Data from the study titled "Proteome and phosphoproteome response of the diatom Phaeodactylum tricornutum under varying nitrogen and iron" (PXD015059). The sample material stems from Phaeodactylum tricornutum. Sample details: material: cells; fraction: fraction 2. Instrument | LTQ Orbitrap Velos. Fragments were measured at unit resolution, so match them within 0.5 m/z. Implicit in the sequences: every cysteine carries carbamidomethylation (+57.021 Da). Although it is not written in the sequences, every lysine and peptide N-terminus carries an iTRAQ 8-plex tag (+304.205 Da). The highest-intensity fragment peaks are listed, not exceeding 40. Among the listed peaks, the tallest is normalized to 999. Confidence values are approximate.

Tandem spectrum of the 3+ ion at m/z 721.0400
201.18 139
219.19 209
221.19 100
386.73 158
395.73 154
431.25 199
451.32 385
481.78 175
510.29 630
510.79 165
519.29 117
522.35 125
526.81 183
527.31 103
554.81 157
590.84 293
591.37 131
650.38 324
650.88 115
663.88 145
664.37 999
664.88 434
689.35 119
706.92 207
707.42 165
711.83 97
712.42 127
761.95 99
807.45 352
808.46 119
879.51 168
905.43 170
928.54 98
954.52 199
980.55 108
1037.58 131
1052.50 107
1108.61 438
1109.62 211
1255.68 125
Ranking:
* KAATQVM(+15.99)RS(+79.97)AQEH - leaning
* KAAT(+79.97)QVM(+15.99)RSAQEH - doubtful
The doubt is over which residue is modified.
Neutral mass: 2160.098 Da
Peak annotations for the leading candidate: y8++ = 527.31, b5++ = 554.81, y9++ = 591.37, y6 = 807.45, b3 = 879.51, y7 or b12-H3PO4++ = 954.52, b4 = 980.55, b5 = 1108.61, b5 13C = 1109.62, y11-H3PO4 = 1255.68